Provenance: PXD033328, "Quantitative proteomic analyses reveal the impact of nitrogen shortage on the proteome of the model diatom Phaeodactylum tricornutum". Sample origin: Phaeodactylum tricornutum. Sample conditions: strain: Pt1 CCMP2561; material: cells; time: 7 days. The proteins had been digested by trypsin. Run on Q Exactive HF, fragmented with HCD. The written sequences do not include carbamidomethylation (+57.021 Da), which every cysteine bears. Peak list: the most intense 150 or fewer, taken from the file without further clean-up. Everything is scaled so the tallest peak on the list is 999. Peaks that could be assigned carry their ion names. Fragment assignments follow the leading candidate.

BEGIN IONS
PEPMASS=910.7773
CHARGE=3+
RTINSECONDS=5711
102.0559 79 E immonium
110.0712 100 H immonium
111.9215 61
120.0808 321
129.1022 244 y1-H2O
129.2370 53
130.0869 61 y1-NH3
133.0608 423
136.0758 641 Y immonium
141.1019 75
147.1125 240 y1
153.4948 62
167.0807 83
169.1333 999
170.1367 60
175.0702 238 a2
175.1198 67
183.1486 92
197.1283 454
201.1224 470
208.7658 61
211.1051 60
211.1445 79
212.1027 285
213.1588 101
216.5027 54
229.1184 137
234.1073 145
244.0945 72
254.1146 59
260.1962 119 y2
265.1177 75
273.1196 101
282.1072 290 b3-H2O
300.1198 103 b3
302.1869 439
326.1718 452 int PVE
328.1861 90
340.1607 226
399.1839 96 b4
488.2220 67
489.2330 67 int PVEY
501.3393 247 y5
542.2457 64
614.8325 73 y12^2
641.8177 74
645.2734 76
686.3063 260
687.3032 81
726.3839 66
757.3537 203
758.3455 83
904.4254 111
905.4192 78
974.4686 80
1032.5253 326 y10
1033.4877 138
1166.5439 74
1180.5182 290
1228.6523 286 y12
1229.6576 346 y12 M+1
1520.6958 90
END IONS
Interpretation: DSPVEYINTHGTSTPVGDVMELGAIK
Confidence: fairly high, 90%
Also possible: nothing close
Mods: none | Chemical formula: C118H188N30O42S | Calculated monoisotopic mass: 2729.3218 Da | Precursor mass error: -4.3 ppm | Share of listed intensity explained: 36% | Bonds covered: 7 of 25 | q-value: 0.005 | Order not fixed by the main ion series: D1-P3, E5-T14, P15-V16, G17-E21, L22-A24